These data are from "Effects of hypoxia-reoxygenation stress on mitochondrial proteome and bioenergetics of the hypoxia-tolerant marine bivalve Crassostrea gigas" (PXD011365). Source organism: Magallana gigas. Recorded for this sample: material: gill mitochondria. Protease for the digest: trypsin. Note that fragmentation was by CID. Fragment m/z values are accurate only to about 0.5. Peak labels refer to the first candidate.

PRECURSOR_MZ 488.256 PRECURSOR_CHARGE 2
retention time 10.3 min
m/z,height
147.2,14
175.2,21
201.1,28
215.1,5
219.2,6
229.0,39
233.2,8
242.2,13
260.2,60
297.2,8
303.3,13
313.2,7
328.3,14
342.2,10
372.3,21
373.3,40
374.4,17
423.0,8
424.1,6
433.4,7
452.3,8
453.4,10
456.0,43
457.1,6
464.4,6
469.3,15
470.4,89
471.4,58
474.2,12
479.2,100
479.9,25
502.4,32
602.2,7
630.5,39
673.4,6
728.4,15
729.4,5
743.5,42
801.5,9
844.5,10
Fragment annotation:
y1	175.2
b2-H2O	215.1
b2	233.2
y2	303.3
b3-H2O	328.3
y6++	372.3
y7++	423.0
b4	474.2
parent-H2O++	479.2
y4	502.4
y5	630.5
b6	673.4
y6	743.5
b7	801.5
y7	844.5
Best candidate: MTLQQAQR
Reliability: 0.99
Next best: none in contention
Modifications: none | Monoisotopic mass: 974.4967 Da | Explained intensity: 39% | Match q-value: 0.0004 | Protein match: Collagen alpha-6(VI) chain (CGI_10003289, K1QEB9) | Protein positions: 157-164 | Measured neutral mass: 974.497 Da | Residues whose order the peaks leave open: Q5-A6